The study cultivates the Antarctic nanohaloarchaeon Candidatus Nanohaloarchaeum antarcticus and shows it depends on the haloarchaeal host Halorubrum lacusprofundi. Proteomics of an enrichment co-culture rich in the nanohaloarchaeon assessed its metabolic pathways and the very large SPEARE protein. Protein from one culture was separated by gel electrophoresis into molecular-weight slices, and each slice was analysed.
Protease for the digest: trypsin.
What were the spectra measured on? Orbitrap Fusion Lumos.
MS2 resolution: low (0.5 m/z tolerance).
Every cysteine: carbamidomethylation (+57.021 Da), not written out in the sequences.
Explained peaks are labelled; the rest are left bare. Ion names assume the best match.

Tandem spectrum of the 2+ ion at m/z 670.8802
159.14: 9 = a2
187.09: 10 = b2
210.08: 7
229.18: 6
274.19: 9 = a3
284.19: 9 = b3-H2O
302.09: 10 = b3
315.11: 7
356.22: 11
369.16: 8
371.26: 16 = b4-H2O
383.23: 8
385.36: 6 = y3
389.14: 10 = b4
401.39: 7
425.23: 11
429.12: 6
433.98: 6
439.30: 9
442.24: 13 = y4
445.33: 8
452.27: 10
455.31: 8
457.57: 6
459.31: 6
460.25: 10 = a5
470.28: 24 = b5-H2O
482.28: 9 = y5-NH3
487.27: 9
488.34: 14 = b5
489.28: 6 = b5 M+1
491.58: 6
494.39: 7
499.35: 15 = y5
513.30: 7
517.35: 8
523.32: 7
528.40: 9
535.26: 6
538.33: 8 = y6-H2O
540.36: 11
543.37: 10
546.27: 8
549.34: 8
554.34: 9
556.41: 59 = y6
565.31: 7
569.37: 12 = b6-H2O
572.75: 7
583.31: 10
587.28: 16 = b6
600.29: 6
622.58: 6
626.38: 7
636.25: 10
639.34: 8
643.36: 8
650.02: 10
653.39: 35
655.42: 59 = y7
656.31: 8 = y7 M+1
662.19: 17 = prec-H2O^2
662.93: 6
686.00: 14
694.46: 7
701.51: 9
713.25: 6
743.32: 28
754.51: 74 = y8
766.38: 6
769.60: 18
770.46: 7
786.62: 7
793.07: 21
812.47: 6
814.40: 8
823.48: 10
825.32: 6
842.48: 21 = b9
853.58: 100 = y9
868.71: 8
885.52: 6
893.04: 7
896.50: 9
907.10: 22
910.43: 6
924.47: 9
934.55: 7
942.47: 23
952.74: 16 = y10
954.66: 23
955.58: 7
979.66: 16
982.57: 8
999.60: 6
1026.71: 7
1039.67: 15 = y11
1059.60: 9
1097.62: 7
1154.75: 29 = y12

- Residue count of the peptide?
  14 amino acid residues.

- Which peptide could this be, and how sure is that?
  SVDSVVVVGGGPIR - 99%

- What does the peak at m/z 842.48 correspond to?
  m/z 842.48 is assigned as b9, that is, the first 9 residues (SVDSVVVVG), charge 1+.